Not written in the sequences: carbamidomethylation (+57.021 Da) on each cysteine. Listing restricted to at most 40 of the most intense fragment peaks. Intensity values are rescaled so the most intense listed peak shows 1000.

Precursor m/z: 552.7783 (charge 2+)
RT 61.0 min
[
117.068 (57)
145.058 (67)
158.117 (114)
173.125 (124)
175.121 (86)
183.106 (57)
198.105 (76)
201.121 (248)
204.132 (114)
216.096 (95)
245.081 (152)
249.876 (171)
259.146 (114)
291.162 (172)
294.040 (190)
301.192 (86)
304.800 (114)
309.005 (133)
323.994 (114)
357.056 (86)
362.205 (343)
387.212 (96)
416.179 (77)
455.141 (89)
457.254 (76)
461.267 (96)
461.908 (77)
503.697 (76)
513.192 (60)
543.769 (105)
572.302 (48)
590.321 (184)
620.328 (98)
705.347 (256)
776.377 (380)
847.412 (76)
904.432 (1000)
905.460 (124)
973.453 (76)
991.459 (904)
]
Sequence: ISGAADEVASGK [secure]
PTMs: none
Elemental formula: C45H77N13O19
Theoretical neutral mass: 1103.5459 Da
Precursor error: -3.5 ppm
Backbone bonds with an ion: 10 of 11
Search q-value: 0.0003
Neutral mass: 1103.542 Da
Annotation: 904.432: y10, 991.459: y11, 776.377: y8, 362.205: y4, 705.347: y7, 201.121: b2, 590.321: y6, 291.162: y3, 173.125: a2, 204.132: y2, 543.769: prec-18^2, 461.267: y5, 216.096: int. SGA, 847.412: y9, 973.453: y11-18, 145.058: int. SG, 572.302: y6-18

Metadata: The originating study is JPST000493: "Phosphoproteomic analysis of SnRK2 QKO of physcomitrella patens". The study looks for phosphoproteins that act downstream of SnRK2 protein kinases in abscisic acid (ABA) signalling in the moss Physcomitrella patens. Phosphoproteomes of a SnRK2 quadruple knockout mutant were measured by label-free LC-MS/MS, presumably alongside wild type. Conditions of this sample: organism: Physcomitrella patens. The sample was digested using trypsin. The instrument used was TripleTOF 5600.